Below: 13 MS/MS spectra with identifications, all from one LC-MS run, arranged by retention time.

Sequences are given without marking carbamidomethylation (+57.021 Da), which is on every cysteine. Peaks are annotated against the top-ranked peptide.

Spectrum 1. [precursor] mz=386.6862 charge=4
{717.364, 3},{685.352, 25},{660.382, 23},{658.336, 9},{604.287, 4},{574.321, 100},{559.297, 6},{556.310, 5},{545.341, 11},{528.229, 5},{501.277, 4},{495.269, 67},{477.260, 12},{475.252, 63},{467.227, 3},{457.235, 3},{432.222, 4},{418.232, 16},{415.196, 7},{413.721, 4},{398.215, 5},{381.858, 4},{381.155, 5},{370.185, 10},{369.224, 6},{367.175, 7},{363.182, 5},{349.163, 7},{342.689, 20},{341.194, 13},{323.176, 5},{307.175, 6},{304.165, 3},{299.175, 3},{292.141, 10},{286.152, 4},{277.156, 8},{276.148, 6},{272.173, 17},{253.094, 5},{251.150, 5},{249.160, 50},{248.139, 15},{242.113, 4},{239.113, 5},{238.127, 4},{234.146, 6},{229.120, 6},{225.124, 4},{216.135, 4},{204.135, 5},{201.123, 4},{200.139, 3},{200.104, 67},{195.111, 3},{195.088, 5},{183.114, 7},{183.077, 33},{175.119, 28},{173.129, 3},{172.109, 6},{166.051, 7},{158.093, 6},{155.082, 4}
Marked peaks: {"175.12": "y1", "304.17": "y2", "432.22": "y3", "239.11": "b2", "467.23": "b4", "604.29": "b5", "717.36": "b6", "158.09": "y1-NH3", "286.15": "y2-H2O", "415.20": "y3-NH3"}
Proposed peptide: HTVEHLHEEQER
Confidence in the match: probable

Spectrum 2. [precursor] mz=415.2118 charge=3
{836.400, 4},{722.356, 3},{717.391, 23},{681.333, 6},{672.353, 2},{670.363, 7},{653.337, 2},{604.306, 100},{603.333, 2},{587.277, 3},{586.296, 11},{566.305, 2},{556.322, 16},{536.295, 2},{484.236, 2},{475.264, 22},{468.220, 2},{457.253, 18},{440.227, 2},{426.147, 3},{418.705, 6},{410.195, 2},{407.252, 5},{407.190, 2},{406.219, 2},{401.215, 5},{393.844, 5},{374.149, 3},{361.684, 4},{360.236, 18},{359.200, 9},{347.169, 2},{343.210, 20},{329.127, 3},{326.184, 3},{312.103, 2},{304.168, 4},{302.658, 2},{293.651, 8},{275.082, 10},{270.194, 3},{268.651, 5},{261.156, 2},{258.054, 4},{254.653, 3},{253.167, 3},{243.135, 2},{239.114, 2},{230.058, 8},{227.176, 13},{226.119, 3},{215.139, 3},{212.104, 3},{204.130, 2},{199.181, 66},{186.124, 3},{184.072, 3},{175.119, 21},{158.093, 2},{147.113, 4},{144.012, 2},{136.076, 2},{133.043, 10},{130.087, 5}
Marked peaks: {"147.11": "y1", "261.16": "y2", "270.19": "b2", "407.25": "b3", "204.13": "b3++", "536.30": "b4", "268.65": "b4++", "304.17": "b5++", "722.36": "b6", "361.68": "b6++", "836.40": "b7", "418.71": "b7++", "130.09": "y1-NH3", "253.17": "b2-NH3", "410.20": "b7-NH3++"}
Proposed peptide: LRHEADNFNK
Confidence in the match: probable
Likely co-fragmented peptide: CNVNPAR/2 at m/z 415.70, with y1 175.12, b2 275.08, y3 343.21, b3 374.15, y4 457.25, y5 556.32, y6 670.36

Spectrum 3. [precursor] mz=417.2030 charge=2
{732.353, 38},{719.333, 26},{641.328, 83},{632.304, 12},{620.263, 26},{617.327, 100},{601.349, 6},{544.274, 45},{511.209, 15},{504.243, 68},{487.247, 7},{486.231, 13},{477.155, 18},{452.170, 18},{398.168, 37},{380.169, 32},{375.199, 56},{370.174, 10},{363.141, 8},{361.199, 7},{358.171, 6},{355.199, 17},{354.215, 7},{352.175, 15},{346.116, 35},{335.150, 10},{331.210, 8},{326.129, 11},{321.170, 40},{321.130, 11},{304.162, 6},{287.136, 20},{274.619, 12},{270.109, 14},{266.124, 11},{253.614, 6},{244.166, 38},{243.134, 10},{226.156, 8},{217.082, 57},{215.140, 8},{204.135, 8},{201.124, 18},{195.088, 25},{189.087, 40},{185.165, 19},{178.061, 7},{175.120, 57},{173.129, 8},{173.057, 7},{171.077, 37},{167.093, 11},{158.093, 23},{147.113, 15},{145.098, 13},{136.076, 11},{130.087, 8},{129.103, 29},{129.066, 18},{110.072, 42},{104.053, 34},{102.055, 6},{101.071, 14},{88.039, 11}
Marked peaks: {"175.12": "y1", "304.16": "y2", "375.20": "y3", "504.24": "y4", "617.33": "y5", "732.35": "y6", "217.08": "b2", "158.09": "y1-NH3", "287.14": "y2-NH3", "358.17": "y3-NH3", "486.23": "y4-H2O", "189.09": "a2", "88.04": "D immonium", "102.06": "E immonium"}
Proposed peptide: TDLEAER
Confidence in the match: secure

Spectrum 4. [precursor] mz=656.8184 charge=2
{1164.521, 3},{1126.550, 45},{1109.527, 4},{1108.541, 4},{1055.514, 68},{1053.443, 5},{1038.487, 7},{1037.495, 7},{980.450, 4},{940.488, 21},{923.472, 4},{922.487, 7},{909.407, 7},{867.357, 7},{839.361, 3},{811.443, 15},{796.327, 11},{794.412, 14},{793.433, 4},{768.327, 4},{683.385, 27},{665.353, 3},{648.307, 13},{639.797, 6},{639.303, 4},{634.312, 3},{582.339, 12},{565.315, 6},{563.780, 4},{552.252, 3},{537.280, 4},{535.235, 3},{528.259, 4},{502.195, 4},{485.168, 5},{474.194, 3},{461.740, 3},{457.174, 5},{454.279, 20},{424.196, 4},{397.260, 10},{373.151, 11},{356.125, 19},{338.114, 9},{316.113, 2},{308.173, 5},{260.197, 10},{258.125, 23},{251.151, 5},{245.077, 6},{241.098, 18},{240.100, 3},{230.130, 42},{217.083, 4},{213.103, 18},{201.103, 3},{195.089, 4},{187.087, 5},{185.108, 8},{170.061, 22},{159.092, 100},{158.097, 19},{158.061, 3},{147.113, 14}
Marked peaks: {"147.11": "y1", "260.20": "y2", "397.26": "y3", "454.28": "y4", "582.34": "y5", "683.39": "y6", "811.44": "y7", "940.49": "y8", "1055.51": "y9", "528.26": "y9++", "1126.55": "y10", "563.78": "y10++", "258.13": "b2", "373.15": "b3", "502.20": "b4", "1053.44": "b9", "565.32": "y5-NH3", "793.43": "y7-H2O", "794.41": "y7-NH3", "461.74": "y8-H2O++", "1037.50": "y9-H2O", "1038.49": "y9-NH3", "1108.54": "y10-H2O", "1109.53": "y10-NH3", "230.13": "a2", "648.31": "precursor-NH3++", "195.09": "int(GH)", "217.08": "int(DE-CO)", "245.08": "int(DE)", "251.15": "int(HI)", "308.17": "int(GHI)", "316.11": "int(ADE)", "424.20": "int(TQGH)", "159.09": "W immonium"}
Proposed peptide: WADEQTQGHIK
Confidence in the match: secure

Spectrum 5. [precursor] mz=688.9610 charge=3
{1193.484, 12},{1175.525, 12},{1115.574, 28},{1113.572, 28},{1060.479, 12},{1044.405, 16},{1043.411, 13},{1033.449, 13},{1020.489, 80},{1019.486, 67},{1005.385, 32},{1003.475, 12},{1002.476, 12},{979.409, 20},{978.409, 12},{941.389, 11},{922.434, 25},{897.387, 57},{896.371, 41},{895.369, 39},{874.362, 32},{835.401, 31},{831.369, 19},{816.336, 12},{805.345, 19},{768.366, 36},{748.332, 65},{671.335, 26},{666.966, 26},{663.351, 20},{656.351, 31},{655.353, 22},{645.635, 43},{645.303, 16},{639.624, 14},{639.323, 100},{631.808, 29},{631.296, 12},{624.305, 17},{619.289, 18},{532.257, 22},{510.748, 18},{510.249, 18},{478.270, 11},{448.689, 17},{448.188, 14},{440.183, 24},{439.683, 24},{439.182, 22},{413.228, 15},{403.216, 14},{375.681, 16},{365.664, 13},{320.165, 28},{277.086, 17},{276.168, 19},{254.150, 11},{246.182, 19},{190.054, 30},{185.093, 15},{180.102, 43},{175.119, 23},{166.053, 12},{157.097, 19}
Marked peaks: {"175.12": "y1", "276.17": "y2", "413.23": "y3", "639.32": "y5", "320.17": "y5++", "768.37": "y6", "1060.48": "y8", "874.36": "y15++", "190.05": "b1", "1005.39": "b9", "375.68": "y6-H2O++", "254.15": "b2-CH4SO", "941.39": "b9-CH4SO"}
Proposed peptide: [Acetyl]-M[Oxidation]KPSESGDDYEEPEHTR
Confidence in the match: probable

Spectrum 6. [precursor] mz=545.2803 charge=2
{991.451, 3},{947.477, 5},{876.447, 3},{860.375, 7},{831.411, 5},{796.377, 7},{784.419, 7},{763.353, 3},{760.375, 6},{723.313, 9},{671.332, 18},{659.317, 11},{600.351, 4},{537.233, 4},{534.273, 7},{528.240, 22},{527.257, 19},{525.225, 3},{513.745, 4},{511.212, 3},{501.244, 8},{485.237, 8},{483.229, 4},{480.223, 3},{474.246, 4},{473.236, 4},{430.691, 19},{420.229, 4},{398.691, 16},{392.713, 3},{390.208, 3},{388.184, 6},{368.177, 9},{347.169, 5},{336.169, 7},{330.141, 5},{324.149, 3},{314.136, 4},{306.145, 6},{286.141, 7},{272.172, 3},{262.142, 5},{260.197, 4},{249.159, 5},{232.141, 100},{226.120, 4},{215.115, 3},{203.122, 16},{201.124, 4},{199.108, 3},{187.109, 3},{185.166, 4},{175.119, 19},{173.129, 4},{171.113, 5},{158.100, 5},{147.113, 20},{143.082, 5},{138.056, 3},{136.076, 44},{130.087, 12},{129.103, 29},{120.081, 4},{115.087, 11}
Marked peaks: {"147.11": "y1", "260.20": "y2", "420.23": "y3", "534.27": "y4", "671.33": "y5", "336.17": "y5++", "784.42": "y6", "392.71": "y6++", "947.48": "y7", "474.25": "y7++", "143.08": "b2", "306.15": "b3", "129.10": "y1-H2O", "130.09": "y1-NH3", "501.24": "y8-NH3++", "115.09": "a2", "525.23": "int(IHNC)", "136.08": "Y immonium"}
Proposed peptide: AAYIHNCLK
Confidence in the match: secure
Likely co-fragmented peptide: MVHWM[Oxidation]QDK/2 at m/z 545.74, with y2 262.14, b3 368.18, y4 537.23, y5 723.31, y6 860.38

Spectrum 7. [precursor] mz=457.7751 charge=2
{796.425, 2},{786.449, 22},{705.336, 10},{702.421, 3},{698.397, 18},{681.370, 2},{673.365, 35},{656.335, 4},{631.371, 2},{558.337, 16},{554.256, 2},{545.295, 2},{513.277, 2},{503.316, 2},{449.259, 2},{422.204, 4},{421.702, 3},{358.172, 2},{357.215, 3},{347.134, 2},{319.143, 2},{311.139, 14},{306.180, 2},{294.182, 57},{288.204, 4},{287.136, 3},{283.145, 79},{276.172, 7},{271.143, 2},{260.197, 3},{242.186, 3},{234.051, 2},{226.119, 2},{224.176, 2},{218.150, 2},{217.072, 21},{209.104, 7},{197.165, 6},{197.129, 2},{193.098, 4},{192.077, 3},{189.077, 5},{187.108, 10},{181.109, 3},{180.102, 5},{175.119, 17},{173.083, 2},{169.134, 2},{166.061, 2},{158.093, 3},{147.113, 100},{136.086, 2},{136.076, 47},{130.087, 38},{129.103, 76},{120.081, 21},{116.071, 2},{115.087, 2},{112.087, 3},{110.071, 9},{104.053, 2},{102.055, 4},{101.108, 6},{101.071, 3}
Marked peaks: {"175.12": "y1", "288.20": "y2", "673.37": "y5", "786.45": "y6", "242.19": "b2", "158.09": "y1-NH3", "656.34": "y5-NH3", "224.18": "b2-H2O", "101.11": "a1", "449.26": "precursor-NH3++", "101.07": "Q immonium", "102.06": "E immonium", "112.09": "R-NH3 immonium"}
Proposed peptide: KIQQEIR
Confidence in the match: probable

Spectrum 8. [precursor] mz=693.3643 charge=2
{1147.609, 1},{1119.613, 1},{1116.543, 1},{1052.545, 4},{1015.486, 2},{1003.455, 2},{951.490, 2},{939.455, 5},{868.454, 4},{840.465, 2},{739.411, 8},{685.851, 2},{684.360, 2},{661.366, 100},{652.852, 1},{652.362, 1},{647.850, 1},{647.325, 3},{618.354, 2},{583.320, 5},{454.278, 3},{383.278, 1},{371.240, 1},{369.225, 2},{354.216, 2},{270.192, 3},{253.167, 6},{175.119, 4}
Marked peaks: {"175.12": "y1", "371.24": "y3", "647.33": "y5", "1003.46": "y9", "1116.54": "y10", "270.19": "b2", "383.28": "b3", "739.41": "b7", "868.45": "b8", "1015.49": "b9", "354.22": "y3-NH3", "454.28": "y4-CH4SO", "583.32": "y5-CH4SO", "939.46": "y9-CH4SO", "1052.55": "y10-CH4SO", "253.17": "b2-NH3", "951.49": "b9-CH4SO", "1147.61": "b11-CH4SO", "661.37": "precursor-CH4SO++", "684.36": "precursor-H2O++"}
Proposed peptide: IRLPSGDEM[Oxidation]PVR
Confidence in the match: secure

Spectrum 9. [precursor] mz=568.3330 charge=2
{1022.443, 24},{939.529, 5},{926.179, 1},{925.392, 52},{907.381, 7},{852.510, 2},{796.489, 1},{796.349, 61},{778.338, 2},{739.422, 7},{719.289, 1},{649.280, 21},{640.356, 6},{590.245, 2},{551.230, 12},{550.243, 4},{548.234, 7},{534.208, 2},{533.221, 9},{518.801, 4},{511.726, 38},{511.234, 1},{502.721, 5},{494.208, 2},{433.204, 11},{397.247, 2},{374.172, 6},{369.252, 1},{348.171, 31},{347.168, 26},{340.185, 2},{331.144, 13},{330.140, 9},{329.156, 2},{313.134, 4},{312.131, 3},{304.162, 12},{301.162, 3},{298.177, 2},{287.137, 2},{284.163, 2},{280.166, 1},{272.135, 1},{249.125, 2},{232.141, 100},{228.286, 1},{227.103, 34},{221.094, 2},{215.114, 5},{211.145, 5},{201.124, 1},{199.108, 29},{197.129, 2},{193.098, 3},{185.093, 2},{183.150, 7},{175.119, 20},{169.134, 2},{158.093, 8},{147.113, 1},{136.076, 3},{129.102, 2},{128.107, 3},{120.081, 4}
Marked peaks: {"175.12": "y1", "640.36": "y6", "739.42": "y7", "852.51": "y8", "518.80": "y10++", "197.13": "b2", "284.16": "b3", "397.25": "b4", "158.09": "y1-NH3", "169.13": "a2", "369.25": "a4"}
Proposed peptide: VPSIVGAHLSR
Confidence in the match: probable
Likely co-fragmented peptide: IPEFTDEER/2 at m/z 568.27, with b2 211.15, y2 304.16, b3 340.19, y3 433.20, y4 548.23, y5 649.28, y6 796.35, y7 925.39, y8 1022.44

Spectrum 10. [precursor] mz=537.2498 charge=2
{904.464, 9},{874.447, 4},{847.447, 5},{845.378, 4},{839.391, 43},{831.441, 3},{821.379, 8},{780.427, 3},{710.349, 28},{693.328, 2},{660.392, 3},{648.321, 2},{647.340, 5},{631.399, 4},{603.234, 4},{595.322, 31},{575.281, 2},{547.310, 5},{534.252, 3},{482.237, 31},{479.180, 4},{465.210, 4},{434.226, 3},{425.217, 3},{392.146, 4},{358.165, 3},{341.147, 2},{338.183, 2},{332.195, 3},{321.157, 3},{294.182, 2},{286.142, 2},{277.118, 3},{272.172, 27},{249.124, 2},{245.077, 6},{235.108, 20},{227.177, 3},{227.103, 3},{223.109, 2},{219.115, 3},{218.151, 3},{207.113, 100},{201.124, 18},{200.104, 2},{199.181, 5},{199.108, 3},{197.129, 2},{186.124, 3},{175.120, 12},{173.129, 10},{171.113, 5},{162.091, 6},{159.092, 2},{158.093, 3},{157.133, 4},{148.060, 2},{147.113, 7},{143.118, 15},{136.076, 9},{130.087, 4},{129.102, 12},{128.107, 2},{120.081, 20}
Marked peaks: {"175.12": "y1", "338.18": "y2", "425.22": "y3", "482.24": "y4", "595.32": "y5", "710.35": "y6", "839.39": "y7", "235.11": "b2", "479.18": "b4", "158.09": "y1-NH3", "321.16": "y2-NH3", "465.21": "y4-NH3", "693.33": "y6-NH3", "821.38": "y7-H2O", "207.11": "a2", "245.08": "int(ED)", "249.12": "int(FE-CO)", "277.12": "int(FE)", "358.17": "int(EDI)", "392.15": "int(FED)", "120.08": "F immonium", "136.08": "Y immonium"}
Proposed peptide: SFEDIGSYR
Confidence in the match: secure
Likely co-fragmented peptide: AVDEILTDAK/2 at m/z 537.79, with y1 147.11, b2 171.11, y2 218.15, b3 286.14, y4 434.23, y5 547.31, y6 660.39, y8 904.46

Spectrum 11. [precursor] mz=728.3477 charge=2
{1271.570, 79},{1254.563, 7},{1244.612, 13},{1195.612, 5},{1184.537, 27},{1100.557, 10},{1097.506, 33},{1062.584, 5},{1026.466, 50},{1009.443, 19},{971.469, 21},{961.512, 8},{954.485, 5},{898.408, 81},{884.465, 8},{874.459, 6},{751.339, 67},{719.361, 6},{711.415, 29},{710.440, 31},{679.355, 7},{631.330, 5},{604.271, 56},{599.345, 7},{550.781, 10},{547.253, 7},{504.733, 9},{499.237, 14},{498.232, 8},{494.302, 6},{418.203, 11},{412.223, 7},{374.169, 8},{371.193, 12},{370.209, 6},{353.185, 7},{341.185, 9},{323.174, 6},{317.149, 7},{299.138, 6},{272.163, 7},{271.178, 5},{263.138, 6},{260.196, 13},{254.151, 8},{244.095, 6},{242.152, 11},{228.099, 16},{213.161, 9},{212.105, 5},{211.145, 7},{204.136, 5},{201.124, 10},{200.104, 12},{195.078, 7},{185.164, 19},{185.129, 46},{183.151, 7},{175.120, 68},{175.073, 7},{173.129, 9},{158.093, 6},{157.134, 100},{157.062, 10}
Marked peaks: {"175.12": "y1", "418.20": "y3", "547.25": "y4", "604.27": "y5", "751.34": "y6", "898.41": "y7", "1026.47": "y8", "1097.51": "y9", "1184.54": "y10", "1271.57": "y11", "185.13": "b2", "272.16": "b3", "158.09": "y1-NH3", "1009.44": "y8-NH3", "504.73": "y8-H2O++", "254.15": "b3-H2O", "341.19": "b4-H2O", "412.22": "b5-H2O", "157.13": "a2", "157.06": "int(SS-H2O)", "173.13": "int(IS-CO)", "175.07": "int(SS)", "200.10": "int(AQ)", "201.12": "int(IS)", "244.10": "int(QD)", "374.17": "int(SSAQ)"}
Proposed peptide: AISSAQFFGEQDR
Confidence in the match: secure

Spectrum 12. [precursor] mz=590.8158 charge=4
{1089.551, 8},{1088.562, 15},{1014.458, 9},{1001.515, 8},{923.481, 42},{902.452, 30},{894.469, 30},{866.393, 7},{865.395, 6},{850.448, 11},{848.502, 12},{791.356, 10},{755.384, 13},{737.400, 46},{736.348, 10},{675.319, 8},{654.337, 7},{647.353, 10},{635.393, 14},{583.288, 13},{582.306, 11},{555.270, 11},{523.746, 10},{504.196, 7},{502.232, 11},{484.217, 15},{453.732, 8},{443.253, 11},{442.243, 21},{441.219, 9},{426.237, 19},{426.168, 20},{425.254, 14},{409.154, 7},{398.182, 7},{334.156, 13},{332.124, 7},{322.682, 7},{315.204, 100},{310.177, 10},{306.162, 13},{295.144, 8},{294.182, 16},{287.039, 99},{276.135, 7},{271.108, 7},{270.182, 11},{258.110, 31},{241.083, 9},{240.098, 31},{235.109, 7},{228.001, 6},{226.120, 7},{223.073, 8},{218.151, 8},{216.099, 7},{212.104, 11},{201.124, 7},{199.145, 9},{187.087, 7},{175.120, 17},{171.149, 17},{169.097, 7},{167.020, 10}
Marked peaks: {"175.12": "y1", "555.27": "y5", "654.34": "y6", "755.38": "y7", "902.45": "y8", "1001.52": "y9", "1088.56": "y10", "199.15": "b2", "270.18": "b3", "171.15": "a2"}
Proposed peptide: VVAVVGAAAYGVSQSVFTVEGGHR
Confidence in the match: probable
Likely co-fragmented peptide: EQWFFQPAK/2 at m/z 590.79, with y2 218.15, b2 258.11, y3 315.20, y6 737.40, b6 866.39, y7 923.48

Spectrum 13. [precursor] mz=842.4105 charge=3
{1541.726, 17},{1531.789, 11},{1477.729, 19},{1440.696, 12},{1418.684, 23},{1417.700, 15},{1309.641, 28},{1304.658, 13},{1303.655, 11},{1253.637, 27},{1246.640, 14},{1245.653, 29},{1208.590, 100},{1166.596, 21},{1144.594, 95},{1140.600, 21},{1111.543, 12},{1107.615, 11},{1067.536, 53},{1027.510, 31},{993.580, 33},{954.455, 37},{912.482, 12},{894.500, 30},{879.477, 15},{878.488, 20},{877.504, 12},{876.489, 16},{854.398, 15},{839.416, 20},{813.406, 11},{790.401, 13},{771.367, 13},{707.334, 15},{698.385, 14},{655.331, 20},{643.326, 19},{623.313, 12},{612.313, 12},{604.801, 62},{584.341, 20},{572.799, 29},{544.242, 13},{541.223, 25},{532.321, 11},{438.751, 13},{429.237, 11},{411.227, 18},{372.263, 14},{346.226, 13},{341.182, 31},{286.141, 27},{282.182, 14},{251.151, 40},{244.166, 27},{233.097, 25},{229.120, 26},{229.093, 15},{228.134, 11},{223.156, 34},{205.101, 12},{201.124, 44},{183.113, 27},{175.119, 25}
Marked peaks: {"175.12": "y1", "707.33": "y5", "854.40": "y6", "1111.54": "y9", "1208.59": "y10", "604.80": "y10++", "1309.64": "y11", "655.33": "y11++", "1440.70": "y12", "1541.73": "y13", "771.37": "y13++", "201.12": "b2", "790.40": "y6-CH4SO", "1144.59": "y10-CH4SO", "572.80": "y10-CH4SO++", "1477.73": "y13-CH4SO", "183.11": "b2-H2O", "541.22": "b5-NH3", "1067.54": "b10-H2O", "429.24": "int(EVVT)"}
Proposed peptide: LSENNVEVVTMTPGSLFHM[Oxidation]FTR
Confidence in the match: probable
Likely co-fragmented peptide: HLISVSLSGVINYLDVDNPDKPK/3 at m/z 841.79, with y2 244.17, b2 251.15, y3 372.26, y5 584.34, y6 698.39, y8 912.48, b10 993.58, y9 1027.51, y10 1140.60, y11 1303.66, y12 1417.70

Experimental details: Source species: Bombyx mori. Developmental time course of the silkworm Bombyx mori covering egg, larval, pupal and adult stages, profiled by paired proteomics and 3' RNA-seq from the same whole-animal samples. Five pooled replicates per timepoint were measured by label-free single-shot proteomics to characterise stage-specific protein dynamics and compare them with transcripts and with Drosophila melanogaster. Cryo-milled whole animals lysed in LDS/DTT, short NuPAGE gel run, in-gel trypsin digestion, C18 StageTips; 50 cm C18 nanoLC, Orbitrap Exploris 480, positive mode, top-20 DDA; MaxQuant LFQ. Recorded for this sample: material: whole animal; time: pupa, day 3 post-pupation; stage: pupa. Protease: trypsin. Instrument used: Orbitrap Exploris 480. Fragmentation used: HCD.